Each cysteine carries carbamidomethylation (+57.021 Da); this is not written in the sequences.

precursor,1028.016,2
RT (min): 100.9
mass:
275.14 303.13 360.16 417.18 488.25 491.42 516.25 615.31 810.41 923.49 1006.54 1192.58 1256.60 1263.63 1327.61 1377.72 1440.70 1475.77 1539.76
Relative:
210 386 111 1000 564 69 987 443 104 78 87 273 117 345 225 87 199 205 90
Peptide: [Delta:H(2)C(2)]-FEGGVVIAADM[Oxidation]LGSYGSLAR 40%
Neutral mass: 2054.017 Da
Ion assignments: a(2) at 275.14; b(2) at 303.13; b(3) at 360.16; b(4) at 417.18; a(5) at 488.25; b(5) at 516.25; b(6) at 615.31; y(8) at 810.41; y(9) at 923.49; y(10)-CH4SO at 1006.54; y(12) at 1256.60; y(13)-CH4SO at 1263.63; y(13) at 1327.61; y(14) at 1440.70; y(15) at 1539.76

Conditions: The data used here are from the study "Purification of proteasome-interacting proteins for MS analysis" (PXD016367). This sample is of Homo sapiens origin. Sample conditions: strain: HCT116; material: cells; genotype: PSMD6-EGFP-3xFLAG knock-in (homozygous); treatment: formaldehyde cross-linking 0.2%; extract: anti-FLAG pull-down, FLAG peptide elution. Proteins were digested with trypsin. Fragmentation by HCD; spectra measured on Q Exactive.